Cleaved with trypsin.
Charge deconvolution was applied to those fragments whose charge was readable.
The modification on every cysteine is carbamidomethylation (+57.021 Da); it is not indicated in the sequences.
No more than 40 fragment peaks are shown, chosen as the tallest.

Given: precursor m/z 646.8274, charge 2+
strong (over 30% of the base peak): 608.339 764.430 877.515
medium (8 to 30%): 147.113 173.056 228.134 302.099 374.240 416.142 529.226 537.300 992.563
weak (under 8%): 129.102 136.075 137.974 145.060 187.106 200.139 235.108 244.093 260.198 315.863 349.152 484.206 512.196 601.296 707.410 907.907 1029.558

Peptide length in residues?
The peptide is 12 residues long.

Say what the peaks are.
764.430 [y7+]; 608.339 [y5+]; 877.515 [y8+]; 302.099 [b3+]; 147.113 [y1+]; 374.240 [y3+]; 173.056 [b2+]; 537.300 [y4+]; 529.226 [b5+]; 228.134 [int(NL)]; 416.142 [b4+]; 129.102 [y1-H2O+]; 707.410 [y6+]; 145.060 [a2+]; 260.198 [y2+]; 200.139 [int(NL-CO)]; 349.152 [int(AYN)]; 244.093 [int(EN)]; 136.075 [imm. Y]; 512.196 [b5-NH3+]; 235.108 [int(AY)]

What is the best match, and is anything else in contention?
- N(deam)GENLGVAYNIK [firm]